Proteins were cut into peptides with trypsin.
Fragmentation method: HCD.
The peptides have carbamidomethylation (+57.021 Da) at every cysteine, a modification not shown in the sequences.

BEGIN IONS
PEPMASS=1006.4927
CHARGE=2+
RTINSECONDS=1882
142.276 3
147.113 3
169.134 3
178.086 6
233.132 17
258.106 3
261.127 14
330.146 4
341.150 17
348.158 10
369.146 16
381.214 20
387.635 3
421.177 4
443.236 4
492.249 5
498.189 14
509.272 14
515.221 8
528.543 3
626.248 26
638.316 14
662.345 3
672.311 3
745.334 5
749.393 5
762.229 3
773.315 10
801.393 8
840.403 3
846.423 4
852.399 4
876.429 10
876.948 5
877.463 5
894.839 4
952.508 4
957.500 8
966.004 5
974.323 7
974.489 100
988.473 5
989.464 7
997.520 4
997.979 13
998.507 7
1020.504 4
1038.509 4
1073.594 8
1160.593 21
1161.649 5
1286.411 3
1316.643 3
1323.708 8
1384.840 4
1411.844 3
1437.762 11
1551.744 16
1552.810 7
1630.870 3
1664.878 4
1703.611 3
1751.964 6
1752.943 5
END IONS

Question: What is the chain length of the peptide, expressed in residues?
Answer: The peptide is 17 residues long.

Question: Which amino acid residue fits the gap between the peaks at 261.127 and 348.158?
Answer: The residue matching the gap of 87.031 is serine (S), residue mass 87.032.

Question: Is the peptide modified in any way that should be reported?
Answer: Yes, record oxidation on M1.

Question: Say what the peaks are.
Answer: y_1 at 147.113, a_2 at 233.132, b_2 at 261.127, b_3-H2O at 330.146, b_3 at 348.158, b_4-H2O at 443.236, y_5 at 662.345, b_6-NH3 at 672.311, y_6 at 749.393, b_7 at 852.399, y_15++ at 876.429, y_8 at 974.489, parent-NH3++ at 997.979, b_9 at 1038.509, y_10 at 1160.593, y_13 at 1551.744

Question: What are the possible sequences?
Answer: M(ox)LSLNNYSVPQSTREEK (very high, 99%)

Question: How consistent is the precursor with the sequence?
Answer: The m/z should be 1006.4913 in theory, so the error is +1.4 ppm.

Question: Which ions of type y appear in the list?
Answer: y1, y5, y6, y8, y10, y13 and y15.